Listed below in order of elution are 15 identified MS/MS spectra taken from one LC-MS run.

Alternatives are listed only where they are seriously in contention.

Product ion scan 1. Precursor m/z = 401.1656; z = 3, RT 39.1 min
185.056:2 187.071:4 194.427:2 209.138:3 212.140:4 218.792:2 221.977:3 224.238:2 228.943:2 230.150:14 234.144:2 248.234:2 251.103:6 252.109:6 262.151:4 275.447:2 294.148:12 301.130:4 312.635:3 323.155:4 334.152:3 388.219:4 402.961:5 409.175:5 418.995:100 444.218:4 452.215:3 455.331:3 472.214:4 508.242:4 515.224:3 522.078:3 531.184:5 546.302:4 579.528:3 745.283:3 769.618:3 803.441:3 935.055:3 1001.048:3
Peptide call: YDDYHVDM[Oxidation]K
ID confidence: very likely, 90%
Annotation:
mz,ion
230.150,y2-CH4SO
251.103,a2
294.148,y2
323.155,y5(2+)
409.175,y3
508.242,y4

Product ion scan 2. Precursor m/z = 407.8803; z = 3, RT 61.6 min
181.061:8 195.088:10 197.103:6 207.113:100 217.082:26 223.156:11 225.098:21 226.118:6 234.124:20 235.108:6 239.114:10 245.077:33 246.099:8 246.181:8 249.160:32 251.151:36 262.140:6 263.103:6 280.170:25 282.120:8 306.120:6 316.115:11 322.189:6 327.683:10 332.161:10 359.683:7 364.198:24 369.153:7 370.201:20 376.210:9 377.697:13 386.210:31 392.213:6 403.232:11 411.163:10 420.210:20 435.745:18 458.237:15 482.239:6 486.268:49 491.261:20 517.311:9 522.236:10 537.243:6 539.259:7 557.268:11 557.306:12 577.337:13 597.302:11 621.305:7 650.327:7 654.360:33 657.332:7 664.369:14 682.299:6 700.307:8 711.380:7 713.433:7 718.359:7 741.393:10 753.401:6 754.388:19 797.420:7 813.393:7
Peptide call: YLGSHSPAYVK
ID confidence: very likely, 90%
Annotation:
mz,ion
246.181,y2
249.160,a2
392.213,y3-NH3
577.337,y5
664.369,y6
813.393,b8

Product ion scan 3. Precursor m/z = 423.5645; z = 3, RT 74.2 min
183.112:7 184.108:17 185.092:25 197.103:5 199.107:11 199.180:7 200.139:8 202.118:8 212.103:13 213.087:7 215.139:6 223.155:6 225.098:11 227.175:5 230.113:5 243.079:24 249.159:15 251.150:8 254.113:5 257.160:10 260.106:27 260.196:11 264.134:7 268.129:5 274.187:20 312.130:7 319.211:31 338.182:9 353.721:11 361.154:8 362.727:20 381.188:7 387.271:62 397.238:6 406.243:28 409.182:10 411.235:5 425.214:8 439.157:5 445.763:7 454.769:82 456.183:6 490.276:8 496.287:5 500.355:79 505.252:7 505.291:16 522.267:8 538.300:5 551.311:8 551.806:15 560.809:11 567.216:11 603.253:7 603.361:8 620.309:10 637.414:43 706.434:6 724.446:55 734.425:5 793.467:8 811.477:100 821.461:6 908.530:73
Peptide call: MQTPSSHIIVR
ID confidence: near certain, 99%
Annotation:
mz,ion
185.092,internal-PS
197.103,internal-SH-CO
199.107,internal-TP
199.180,internal-II-CO
202.118,internal-QT-CO
212.103,internal-QT-H2O
223.155,internal-HI-CO
225.098,internal-SH
227.175,internal-II
230.113,internal-QT
243.079,b2-NH3
251.150,internal-HI
257.160,y2-NH3
260.106,b2
274.187,y2
312.130,internal-SSH
319.211,y5(2+)
338.182,internal-SHI
353.721,y6-H2O(2+)
361.154,b3
362.727,y6(2+)
387.271,y3
397.238,y7-H2O(2+)
406.243,y7(2+)
409.182,internal-PSSH
425.214,internal-SSHI
445.763,y8-H2O(2+)
454.769,y8(2+)
496.287,y9-H2O(2+)
500.355,y4
505.291,y9(2+)
522.267,internal-PSSHI
560.809,y10-NH3(2+)
637.414,y5
706.434,y6-H2O
724.446,y6
793.467,y7-H2O
811.477,y7
908.530,y8

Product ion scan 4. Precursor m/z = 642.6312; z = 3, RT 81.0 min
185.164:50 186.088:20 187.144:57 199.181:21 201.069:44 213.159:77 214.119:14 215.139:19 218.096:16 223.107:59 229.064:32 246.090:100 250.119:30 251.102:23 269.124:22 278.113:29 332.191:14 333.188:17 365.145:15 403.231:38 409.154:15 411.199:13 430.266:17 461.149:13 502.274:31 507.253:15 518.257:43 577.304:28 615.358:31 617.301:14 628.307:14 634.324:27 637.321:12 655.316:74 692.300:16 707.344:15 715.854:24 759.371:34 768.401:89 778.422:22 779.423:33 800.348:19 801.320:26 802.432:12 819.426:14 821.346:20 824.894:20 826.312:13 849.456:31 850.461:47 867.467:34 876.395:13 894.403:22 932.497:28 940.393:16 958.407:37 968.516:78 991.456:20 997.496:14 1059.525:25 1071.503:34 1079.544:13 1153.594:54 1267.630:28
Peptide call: MNYSYNGQTVLHDAGQK
ID confidence: near certain, 99%
Annotation:
mz,ion
185.164,internal-VL-CO
186.088,internal-GQ
213.159,internal-VL
218.096,a2
223.107,internal-YS-CO
229.064,b2-NH3
246.090,b2
250.119,internal-NY-CO
251.102,internal-YS
278.113,internal-NY
332.191,y3
365.145,internal-NYS
403.231,y4
409.154,b3
518.257,y5
577.304,y11(2+)
634.324,y12(2+)
655.316,y6
707.344,y13-NH3(2+)
715.854,y13(2+)
759.371,y14(2+)
768.401,y7
849.456,y8-H2O
867.467,y8
968.516,y9
1079.544,y10-NH3
1153.594,y11
1267.630,y12

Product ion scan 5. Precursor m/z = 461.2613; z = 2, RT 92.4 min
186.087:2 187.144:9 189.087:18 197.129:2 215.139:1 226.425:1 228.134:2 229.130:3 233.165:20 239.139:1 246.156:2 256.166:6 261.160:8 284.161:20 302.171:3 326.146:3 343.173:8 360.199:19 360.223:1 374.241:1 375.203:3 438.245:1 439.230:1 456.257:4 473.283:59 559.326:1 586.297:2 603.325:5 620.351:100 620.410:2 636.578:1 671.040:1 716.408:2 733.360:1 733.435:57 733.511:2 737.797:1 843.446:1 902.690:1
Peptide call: STLFLNAR
ID confidence: near certain, 99%
Annotation:
mz,ion
186.087,internal-NA
187.144,internal-TL-CO
189.087,b2
197.129,internal-TL-H2O
215.139,internal-TL
228.134,internal-LN
229.130,y2-NH3
233.165,internal-LF-CO
246.156,y2
261.160,internal-LF
284.161,b3-H2O
302.171,b3
343.173,y3-NH3
360.199,y3
374.241,internal-LFL
375.203,internal-FLN
456.257,y4-NH3
473.283,y4
603.325,y5-NH3
620.351,y5
716.408,y6-NH3
733.435,y6

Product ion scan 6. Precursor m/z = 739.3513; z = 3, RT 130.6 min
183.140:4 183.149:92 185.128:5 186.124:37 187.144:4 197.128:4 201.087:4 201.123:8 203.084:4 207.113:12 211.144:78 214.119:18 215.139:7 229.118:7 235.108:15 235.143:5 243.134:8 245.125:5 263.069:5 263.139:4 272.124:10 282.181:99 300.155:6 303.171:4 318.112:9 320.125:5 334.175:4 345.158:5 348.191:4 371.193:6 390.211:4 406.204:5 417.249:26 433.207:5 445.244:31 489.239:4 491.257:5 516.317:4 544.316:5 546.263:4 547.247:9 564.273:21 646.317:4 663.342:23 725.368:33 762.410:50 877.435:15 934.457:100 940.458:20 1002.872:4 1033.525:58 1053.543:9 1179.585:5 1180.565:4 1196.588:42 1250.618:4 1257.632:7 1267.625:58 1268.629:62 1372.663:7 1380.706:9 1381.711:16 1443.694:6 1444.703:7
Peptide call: NVMADLEADGFISQPHTSAGR
ID confidence: very likely, 90%
Annotation:
mz,ion
186.124,a2
214.119,b2
345.158,b3
390.211,y4
491.257,y5
725.368,y7
940.458,y9
1053.543,y10
1257.632,y12
1372.663,y13
1443.694,y14
1444.703,y14 13C

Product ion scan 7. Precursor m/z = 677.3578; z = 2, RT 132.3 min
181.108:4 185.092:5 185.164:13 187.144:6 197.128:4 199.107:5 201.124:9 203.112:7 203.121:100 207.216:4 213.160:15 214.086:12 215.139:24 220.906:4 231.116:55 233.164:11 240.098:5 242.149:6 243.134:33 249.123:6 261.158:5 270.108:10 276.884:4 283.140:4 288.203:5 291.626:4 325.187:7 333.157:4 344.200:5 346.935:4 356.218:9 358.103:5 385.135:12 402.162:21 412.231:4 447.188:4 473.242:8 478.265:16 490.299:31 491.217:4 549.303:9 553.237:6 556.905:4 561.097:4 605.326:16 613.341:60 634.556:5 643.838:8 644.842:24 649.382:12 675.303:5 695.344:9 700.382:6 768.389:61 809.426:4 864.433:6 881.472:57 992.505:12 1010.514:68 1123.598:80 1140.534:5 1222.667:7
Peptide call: MVIELYDTTLR
ID confidence: near certain, 99%
Annotation:
mz,ion
185.164,internal-VI-CO
187.144,internal-TL-CO
197.128,internal-TL-H2O
203.121,a2
213.160,internal-VI
215.139,internal-TL
231.116,b2
243.134,internal-IE
288.203,y2
344.200,b3
356.218,internal-IEL
473.242,b4
490.299,y4
605.326,y5
768.389,y6
881.472,y7
992.505,y8-H2O
1010.514,y8
1123.598,y9
1222.667,y10

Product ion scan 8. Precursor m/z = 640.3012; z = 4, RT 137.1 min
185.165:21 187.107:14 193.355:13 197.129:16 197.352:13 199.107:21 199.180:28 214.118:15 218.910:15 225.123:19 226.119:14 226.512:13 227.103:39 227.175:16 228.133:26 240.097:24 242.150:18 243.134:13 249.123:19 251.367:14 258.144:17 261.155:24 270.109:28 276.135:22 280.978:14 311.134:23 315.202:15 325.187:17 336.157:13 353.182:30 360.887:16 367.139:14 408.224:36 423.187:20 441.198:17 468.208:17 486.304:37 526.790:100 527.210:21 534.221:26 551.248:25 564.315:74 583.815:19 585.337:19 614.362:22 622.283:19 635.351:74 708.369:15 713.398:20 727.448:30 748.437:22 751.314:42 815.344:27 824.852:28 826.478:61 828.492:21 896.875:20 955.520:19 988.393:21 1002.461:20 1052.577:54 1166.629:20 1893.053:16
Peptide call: GAFESGM[Oxidation]TSAHHYPGTYLAGVFNK
ID confidence: very likely, 90%
Annotation:
mz,ion
228.133,internal-AGV
242.150,internal-LAG
261.155,y2
276.135,b3
408.224,y3
564.315,y5
583.815,y11(2+)
635.351,y6
748.437,y7
815.344,b16-H2O(2+)
896.875,b17-H2O(2+)
1166.629,y11

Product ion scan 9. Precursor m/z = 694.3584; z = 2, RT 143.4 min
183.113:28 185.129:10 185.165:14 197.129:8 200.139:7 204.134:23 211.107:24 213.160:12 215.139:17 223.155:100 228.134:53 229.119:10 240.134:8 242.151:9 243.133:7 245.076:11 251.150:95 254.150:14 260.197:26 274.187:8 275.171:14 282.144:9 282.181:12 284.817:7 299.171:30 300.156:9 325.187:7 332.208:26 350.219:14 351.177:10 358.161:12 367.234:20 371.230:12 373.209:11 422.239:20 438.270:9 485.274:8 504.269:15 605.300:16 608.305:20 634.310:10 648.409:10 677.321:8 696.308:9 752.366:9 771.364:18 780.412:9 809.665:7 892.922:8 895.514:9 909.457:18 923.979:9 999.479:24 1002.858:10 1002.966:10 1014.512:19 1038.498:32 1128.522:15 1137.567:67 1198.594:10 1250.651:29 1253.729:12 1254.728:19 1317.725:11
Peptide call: HLVEEYLDELK
ID confidence: near certain, 99%
Annotation:
mz,ion
185.165,internal-LV-CO
211.107,internal-VE-H2O
213.160,internal-LV
215.139,internal-EL-CO
223.155,a2
229.119,internal-VE
243.133,internal-EL
245.076,internal-DE
251.150,b2
260.197,y2
332.208,b3-H2O
350.219,b3
358.161,internal-VEE
371.230,y3-H2O
504.269,y4
608.305,b5
771.364,b6
780.412,y6
909.457,y7
999.479,b8
1038.498,y8
1128.522,b9
1137.567,y9
1250.651,y10
Another precursor seems to contribute: LNAIVNHPTM[Oxidation]PVQIIFAGK, charge 3, m/z 693.72; its peaks: y2 204.134, b2 228.134, y3 275.171, b3 299.171, y4 422.239, y6 648.409, y12 1317.725

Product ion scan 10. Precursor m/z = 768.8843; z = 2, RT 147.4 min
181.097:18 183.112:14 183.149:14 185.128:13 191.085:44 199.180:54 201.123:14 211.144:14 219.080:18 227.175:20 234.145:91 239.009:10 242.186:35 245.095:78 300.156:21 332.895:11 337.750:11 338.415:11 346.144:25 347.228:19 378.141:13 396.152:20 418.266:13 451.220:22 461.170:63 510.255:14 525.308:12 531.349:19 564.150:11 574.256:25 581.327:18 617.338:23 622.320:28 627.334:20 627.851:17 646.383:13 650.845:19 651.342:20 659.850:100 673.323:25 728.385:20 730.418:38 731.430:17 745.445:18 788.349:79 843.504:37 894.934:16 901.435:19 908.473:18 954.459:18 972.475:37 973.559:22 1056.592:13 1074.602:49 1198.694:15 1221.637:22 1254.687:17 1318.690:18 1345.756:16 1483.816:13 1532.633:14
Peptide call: SMPM[Oxidation]TDIVDLALKS
ID confidence: near certain, 99%
Annotation:
mz,ion
191.085,a2
219.080,b2
234.145,y2
300.156,internal-DLA
346.144,internal-PM[Oxidation]T
347.228,y3
418.266,y4
461.170,internal-PM[Oxidation]TD
531.349,y5
574.256,internal-PM[Oxidation]TDI
627.851,y12-CH4SO(2+)
646.383,y6
650.845,y12-H2O(2+)
651.342,y12-NH3(2+)
659.850,y12(2+)
673.323,internal-PM[Oxidation]TDIV
745.445,y7
973.559,y9
1056.592,y10-H2O
1074.602,y10
1221.637,y11
1254.687,y12-CH4SO
1318.690,y12

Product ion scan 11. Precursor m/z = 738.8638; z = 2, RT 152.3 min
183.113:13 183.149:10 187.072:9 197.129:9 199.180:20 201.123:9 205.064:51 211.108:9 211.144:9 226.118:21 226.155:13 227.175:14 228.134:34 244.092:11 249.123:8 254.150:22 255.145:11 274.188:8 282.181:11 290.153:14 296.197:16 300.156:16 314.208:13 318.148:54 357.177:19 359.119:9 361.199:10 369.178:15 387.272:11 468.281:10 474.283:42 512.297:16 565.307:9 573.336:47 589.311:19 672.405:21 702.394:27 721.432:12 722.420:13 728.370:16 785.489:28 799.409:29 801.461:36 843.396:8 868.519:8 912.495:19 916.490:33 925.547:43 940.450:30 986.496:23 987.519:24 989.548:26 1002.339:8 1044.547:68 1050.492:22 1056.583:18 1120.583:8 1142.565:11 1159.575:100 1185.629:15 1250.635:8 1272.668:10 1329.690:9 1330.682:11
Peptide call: M[Oxidation]GIDGADVIDLWR
ID confidence: near certain, 99%
Annotation:
mz,ion
205.064,b2
244.092,internal-DGA
254.150,b3-CH4SO
290.153,a3
318.148,b3
359.119,internal-DGAD
361.199,y2
369.178,b4-CH4SO
474.283,y3
589.311,y4
702.394,y5
801.461,y6
916.490,y7
987.519,y8
1044.547,y9
1159.575,y10
1272.668,y11
1329.690,y12
1330.682,y12 13C
Another precursor seems to contribute: LNEMGM[Oxidation]LVGEIVR, charge 2, m/z 738.88; its peaks: b2 228.134, y2 274.188, b3 357.177, y3 387.272, y5 573.336, y6 672.405, y7 785.489, y9 989.548, y10 1120.583

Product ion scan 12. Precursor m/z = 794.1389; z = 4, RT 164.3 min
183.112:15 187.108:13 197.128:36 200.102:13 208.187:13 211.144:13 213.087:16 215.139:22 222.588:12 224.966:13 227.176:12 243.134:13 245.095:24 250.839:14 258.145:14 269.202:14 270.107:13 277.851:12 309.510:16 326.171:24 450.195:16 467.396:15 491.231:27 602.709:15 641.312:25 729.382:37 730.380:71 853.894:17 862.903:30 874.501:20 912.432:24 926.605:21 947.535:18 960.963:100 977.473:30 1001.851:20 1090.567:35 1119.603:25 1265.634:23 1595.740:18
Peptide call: DVKPM[Oxidation]VFSGLYPVESNEFEDLRESLEK
ID confidence: very likely, 90%
Annotation:
mz,ion
187.108,a2
258.145,y2-H2O
326.171,b3-NH3
491.231,internal-PM[Oxidation]VF
853.894,y14-H2O(2+)
862.903,y14(2+)
874.501,y7
912.432,y15(2+)
960.963,y16(2+)
977.473,b9
1090.567,b10
1265.634,y10
1595.740,y13

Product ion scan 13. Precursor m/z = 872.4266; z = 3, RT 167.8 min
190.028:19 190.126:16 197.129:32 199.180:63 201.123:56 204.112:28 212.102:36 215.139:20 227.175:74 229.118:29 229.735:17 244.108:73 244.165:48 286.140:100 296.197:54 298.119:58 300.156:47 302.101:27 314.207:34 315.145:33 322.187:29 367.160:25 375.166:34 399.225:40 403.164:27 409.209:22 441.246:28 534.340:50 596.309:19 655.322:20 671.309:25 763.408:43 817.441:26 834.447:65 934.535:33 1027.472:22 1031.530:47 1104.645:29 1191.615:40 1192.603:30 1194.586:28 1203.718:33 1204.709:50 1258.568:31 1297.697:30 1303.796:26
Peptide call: ILSIADEGVSATEAYNM[Oxidation]ANDVLFR
ID confidence: very likely, 90%
Annotation:
mz,ion
199.180,a2
227.175,b2
286.140,internal-EGV
296.197,b3-H2O
300.156,internal-IAD
302.101,internal-DEG
314.207,b3
322.187,y2
409.209,y7-NH3(2+)
534.340,y4
763.408,y6
834.447,y7
1031.530,y9-CH4SO
1194.586,y10-CH4SO

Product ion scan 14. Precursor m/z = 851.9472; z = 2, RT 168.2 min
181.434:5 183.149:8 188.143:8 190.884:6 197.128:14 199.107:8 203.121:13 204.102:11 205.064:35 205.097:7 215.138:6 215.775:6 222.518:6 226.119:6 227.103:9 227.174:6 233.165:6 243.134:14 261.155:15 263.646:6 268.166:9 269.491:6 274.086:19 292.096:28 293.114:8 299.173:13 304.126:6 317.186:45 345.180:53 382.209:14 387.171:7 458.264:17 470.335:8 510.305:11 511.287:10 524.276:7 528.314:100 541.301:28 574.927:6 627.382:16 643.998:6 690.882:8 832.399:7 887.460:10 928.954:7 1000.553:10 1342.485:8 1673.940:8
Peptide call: M[Oxidation]GSIQGLIEMVPGLNK
ID confidence: very likely, 90%
Annotation:
mz,ion
205.064,b2
261.155,y2
268.166,internal-PGL
274.086,b3-H2O
292.096,b3
299.173,internal-IQG
382.209,internal-PGLN
387.171,b4-H2O
511.287,y5-NH3
528.314,y5
627.382,y6
887.460,y8
1000.553,y9

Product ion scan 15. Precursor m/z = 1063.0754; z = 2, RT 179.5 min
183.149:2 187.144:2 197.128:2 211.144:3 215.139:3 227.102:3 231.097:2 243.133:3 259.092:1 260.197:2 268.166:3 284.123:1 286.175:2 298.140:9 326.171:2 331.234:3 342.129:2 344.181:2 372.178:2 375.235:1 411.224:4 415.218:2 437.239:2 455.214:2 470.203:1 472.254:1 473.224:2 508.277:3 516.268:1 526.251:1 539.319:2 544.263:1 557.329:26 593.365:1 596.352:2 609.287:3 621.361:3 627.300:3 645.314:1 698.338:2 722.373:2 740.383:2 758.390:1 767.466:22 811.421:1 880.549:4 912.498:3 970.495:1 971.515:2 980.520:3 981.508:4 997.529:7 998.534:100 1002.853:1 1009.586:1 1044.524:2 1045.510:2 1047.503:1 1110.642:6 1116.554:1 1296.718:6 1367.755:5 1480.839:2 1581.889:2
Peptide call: ATLEETLAWTEIPLPEALK
ID confidence: near certain, 99%
Annotation:
mz,ion
260.197,y2
268.166,b3-H2O
286.175,b3
298.140,internal-PEA
326.171,internal-TLE-H2O
331.234,y3
344.181,internal-TLE
372.178,internal-LEE
411.224,internal-LPEA
415.218,b4
437.239,internal-PLPE
472.254,internal-TLAW
473.224,internal-TLEE
508.277,internal-PLPEA
516.268,a5
526.251,b5-H2O
539.319,y5-H2O
544.263,b5
557.329,y5
621.361,internal-PLPEAL
627.300,b6-H2O
645.314,b6
740.383,b7-H2O
758.390,b7
767.466,y7
811.421,b8-H2O
880.549,y8
1009.586,y9
1110.642,y10
1116.554,b10
1296.718,y11
1367.755,y12
1480.839,y13
1581.889,y14

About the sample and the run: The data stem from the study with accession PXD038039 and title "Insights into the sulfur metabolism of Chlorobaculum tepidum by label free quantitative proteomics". Sample: Chlorobaculum tepidum TLS. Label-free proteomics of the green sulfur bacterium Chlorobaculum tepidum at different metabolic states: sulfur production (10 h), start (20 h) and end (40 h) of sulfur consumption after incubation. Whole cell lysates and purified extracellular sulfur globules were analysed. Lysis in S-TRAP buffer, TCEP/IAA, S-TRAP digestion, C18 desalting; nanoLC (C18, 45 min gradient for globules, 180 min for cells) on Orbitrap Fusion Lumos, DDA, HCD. Experimental condition: material: whole cell lysate; time: 40 hours post incubation. Digestion of the proteins employed trypsin. Tandem mass spectra were obtained by HCD.